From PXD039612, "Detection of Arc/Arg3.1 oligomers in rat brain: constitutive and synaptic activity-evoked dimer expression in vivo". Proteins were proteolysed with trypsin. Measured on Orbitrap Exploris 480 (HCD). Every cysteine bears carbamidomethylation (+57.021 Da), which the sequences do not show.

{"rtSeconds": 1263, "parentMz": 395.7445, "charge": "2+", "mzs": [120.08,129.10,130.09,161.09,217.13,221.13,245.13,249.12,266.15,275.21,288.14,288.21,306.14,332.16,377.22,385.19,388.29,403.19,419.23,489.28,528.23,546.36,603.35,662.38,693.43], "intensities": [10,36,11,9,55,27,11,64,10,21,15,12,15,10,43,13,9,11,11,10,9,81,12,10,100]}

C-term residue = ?
K, lysine.

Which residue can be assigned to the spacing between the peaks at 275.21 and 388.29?
That is a gap of 113.08, so it matches leucine or isoleucine (L/I) (residue mass 113.08).

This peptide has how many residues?
Peptide length = 7 residues.

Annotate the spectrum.
  275.21 y(2)
  388.29 y(3)
  546.36 y(5)
  693.43 y(6)
  245.13 b(2)
  332.16 b(3)
  403.19 b(4)
  129.10 y(1)-H2O
  130.09 y(1)-NH3
  385.19 b(4)-H2O
  217.13 a(2)
  288.14 internal-FSA-H2O
  306.14 internal-FSA
  419.23 internal-FSAL
  120.08 immonium F

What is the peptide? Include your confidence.
PFSALKK
Confidence: 0.98

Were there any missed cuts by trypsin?
The number of missed sites is 1: after K6.

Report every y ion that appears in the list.
y2, y3, y5 and y6.

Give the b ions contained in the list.
b2, b3 and b4.